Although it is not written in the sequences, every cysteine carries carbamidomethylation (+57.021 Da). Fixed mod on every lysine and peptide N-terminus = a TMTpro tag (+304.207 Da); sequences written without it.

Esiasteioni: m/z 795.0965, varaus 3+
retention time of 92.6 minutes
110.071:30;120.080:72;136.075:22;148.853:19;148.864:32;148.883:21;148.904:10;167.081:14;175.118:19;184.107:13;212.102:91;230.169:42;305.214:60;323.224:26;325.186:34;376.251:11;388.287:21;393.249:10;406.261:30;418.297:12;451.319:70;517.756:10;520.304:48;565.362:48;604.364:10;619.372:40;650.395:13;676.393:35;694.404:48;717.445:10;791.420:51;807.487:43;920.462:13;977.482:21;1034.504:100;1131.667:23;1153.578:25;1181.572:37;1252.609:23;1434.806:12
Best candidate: TNVGDEGGFAPNILENK (0.99)
Modified residues: only the fixed ones; Chemical formula: C92[13C]14H169N23[15N]4O34; Explained intensity: 73%; Backbone bonds with an ion: 14 of 16; Protein: Alpha-enolase (Eno1, P17182); Location: 205-221; Species: Mus musculus; Observed mass: 2382.268 Da
What each peak is:
- imm. F, 120.080
- int PN-CO, 184.107
- int PN, 212.102
- cleaved tag, 305.214
- int PNI, 325.186
- b(1), 406.261
- y(1), 451.319
- b(2), 520.304
- y(2), 565.362
- b(3), 619.372
- b(4), 676.393
- y(3), 694.404
- b(5), 791.420
- y(4), 807.487
- b(6), 920.462
- b(7), 977.482
- b(8), 1034.504
- y(7), 1131.667
- a(9), 1153.578
- b(9), 1181.572
- b(10), 1252.609

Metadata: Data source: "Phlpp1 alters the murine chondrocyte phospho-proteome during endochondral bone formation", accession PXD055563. Species sampled: Mus musculus. Proteins were digested with trypsin. Source instrument: Orbitrap Fusion Lumos.